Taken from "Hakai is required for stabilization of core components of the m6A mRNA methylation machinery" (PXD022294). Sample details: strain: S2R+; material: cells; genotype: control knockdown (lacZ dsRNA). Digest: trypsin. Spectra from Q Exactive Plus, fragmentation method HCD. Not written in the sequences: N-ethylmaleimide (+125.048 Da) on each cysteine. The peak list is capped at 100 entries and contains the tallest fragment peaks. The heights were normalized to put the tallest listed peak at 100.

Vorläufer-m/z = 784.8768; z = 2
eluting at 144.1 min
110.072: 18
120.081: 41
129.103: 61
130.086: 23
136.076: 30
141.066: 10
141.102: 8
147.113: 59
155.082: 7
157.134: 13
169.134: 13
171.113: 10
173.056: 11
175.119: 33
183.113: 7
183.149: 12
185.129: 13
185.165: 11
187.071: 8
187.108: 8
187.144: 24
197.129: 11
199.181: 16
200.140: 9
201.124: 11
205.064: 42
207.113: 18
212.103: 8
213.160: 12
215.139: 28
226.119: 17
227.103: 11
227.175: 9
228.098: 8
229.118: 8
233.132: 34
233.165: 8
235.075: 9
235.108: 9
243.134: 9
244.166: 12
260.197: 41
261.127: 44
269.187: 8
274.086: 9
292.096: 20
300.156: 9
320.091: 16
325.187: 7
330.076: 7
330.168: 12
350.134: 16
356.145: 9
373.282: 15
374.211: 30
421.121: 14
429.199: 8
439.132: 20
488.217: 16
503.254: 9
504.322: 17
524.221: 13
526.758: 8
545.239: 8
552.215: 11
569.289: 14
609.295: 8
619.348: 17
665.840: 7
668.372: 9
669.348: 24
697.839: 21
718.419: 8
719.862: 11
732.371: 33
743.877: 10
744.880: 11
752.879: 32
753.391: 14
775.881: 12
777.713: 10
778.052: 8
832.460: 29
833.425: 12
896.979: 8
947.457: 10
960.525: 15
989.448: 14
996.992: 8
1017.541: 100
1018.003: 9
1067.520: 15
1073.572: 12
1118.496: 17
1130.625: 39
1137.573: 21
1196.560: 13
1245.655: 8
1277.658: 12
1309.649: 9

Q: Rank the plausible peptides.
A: M[Oxidation]GSM[Oxidation]LGQNVDMLLK
Assignment confidence: 99%
Other candidates: none

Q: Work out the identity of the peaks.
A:
ion	m/z
y9	1017.541
y1-18	129.103
y1	147.113
b2	205.064
y2	260.197
y10	1130.625
precursor-64(2+)	752.879
y7	832.460
y1-17	130.086
b3	292.096
b4	439.132
y4	504.322
y5	619.348
b5-64	488.217
y8	960.525
y3	373.282
b4-18	421.121
a5	524.221
y11	1277.658
precursor-18(2+)	775.881
b5	552.215
b2-64	141.066
b3-18	274.086
b3-64	228.098
y6	718.419
b6-64	545.239
Probable second peptide in the scan: M[Oxidation]LLESFTPLNM[Oxidation]NK/2 at m/z 785.39, with b2 261.127, b3 374.211, b4 503.254, y6 732.371, y7 833.425, y9 1067.520, y10 1196.560, y11 1309.649